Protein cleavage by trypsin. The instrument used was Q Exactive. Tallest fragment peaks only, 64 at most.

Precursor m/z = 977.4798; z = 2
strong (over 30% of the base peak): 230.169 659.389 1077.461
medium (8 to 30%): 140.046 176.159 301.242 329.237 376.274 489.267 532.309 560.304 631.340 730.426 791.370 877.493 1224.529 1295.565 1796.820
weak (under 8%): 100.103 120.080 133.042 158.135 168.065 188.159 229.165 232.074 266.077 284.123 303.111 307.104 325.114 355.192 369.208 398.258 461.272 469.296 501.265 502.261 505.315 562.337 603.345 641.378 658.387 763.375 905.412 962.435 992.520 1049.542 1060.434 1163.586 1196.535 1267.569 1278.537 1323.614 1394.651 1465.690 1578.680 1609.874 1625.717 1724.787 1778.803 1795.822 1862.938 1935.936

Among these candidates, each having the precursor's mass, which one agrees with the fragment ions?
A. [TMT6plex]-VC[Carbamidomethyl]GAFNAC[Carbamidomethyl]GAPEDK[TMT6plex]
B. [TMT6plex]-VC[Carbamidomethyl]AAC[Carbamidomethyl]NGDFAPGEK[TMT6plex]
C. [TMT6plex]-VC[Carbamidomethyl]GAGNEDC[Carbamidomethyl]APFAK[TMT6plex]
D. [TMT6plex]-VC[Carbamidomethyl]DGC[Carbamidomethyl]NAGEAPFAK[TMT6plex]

Candidate B. Ion types: b and y; matched: 6 for A, 24 for B, 6 for C and 6 for D.

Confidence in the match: 0.99
Explained peaks: Imm-F 120.080, Imm-C(cam) 133.042, intact tag 230.169, internal C[Carbamidomethyl]A 232.074, internal PGE 284.123, a1 301.242, internal C[Carbamidomethyl]AA 303.111, b1 329.237, y1 376.274, a2 461.272, b2 489.267, y2 505.315, a3 532.309, b3 560.304, y3 562.337, a4 603.345, b4 631.340, y4-H2O 641.378, y4 659.389, y5 730.426, a5 763.375, b5 791.370, y6 877.493, b6 905.412, b7 962.435, y7 992.520, y8 1049.542, b8-NH3 1060.434, b8 1077.461, y9 1163.586, a9 1196.535, b9 1224.529, a10 1267.569, b10-NH3 1278.537, b10 1295.565, y10 1323.614, y11 1394.651, y12 1465.690, b13 1578.680, y13 1625.717